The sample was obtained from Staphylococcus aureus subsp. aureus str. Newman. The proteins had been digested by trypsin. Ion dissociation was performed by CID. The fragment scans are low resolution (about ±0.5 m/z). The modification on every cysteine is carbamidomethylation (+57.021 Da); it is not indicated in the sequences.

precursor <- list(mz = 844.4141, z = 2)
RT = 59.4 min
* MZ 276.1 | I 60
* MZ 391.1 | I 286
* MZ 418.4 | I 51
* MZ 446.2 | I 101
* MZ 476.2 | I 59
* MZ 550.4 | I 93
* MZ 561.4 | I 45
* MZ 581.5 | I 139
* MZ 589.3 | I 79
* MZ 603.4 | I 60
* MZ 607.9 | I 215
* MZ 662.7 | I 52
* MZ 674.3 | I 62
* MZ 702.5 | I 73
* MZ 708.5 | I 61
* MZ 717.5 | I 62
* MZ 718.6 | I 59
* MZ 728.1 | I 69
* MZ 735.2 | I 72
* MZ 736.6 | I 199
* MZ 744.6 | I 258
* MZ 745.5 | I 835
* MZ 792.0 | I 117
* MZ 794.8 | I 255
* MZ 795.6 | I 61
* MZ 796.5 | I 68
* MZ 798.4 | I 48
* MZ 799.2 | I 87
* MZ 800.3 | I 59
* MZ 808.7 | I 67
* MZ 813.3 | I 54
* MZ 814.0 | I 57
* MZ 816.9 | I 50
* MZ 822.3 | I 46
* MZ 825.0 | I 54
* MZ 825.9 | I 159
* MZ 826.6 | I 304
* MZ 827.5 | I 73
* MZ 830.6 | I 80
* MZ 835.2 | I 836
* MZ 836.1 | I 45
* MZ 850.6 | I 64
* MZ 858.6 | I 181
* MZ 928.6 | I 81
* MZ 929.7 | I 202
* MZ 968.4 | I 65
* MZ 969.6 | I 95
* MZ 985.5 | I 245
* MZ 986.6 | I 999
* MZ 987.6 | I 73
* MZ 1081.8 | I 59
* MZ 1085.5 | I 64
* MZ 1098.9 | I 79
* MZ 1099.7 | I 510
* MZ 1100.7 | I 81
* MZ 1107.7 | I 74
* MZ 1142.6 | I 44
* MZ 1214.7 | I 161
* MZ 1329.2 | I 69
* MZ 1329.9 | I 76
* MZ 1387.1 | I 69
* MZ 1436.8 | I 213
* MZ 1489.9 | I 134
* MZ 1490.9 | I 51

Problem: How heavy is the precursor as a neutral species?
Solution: 1686.814 Da, which is the difference m/z − 1.00728 multiplied by 2.

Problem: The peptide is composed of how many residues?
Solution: Residues: 14.

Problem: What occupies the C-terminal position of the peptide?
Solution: That is lysine (K).

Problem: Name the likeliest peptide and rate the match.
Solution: VVCDDIGANYYR[+10.0083]PK[+8.0142]
P(correct): 99%

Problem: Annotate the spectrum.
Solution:
418.4	y3 +R[+10.0083]PK[+8.0142]
581.5	y4 +Y
744.6	y5 +Y
858.6	y6 +N
929.7	y7 +A
986.6	y8 +G
1099.7	y9 +I
550.4	y9 2+
1214.7	y10 +D
607.9	y10 2+
1329.9	y11 +D
1489.9	y12 +C
745.5	y12 2+
589.3	b5
702.5	b6 +I
830.6	b8 +GA
1107.7	b10 +NY
1436.8	b12 +YR[+10.0083]
969.6	y8-NH3
736.6	y12-H2O 2+
446.2	a4
561.4	a5
835.2	p-H2O 2+
987.6	y8 13C
1100.7	y9 13C
1490.9	y12 13C

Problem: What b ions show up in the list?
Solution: b5, b6, b8, b10 and b12.

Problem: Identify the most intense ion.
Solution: The peak at m/z 986.6 is y8: the last 8 residues (GANYYRPK), charge 1+.